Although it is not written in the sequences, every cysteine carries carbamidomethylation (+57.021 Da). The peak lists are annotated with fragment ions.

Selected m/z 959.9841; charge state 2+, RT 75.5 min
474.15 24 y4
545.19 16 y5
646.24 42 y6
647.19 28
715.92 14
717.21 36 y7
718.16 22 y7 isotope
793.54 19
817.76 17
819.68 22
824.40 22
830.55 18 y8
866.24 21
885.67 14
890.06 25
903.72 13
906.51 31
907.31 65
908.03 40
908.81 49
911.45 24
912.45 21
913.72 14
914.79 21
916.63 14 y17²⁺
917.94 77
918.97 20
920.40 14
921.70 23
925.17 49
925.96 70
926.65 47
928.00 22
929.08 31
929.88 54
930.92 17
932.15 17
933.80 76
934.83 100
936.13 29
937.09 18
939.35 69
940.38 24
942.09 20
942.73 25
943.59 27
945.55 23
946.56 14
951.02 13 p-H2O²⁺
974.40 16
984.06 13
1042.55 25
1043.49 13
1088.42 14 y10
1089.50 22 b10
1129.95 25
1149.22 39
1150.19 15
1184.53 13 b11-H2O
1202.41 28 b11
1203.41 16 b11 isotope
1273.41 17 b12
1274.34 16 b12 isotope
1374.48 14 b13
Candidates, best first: {"SSALELTEEELATAEAVR": "high, 85%"}
Elemental formula: C80H135N21O33 | Share of listed intensity explained: 18% | Backbone bonds with an ion: 7 of 17 | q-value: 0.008

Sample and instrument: Protease for the digest: trypsin. Fragmentation method: CID. MS2 resolution: low (0.5 m/z tolerance).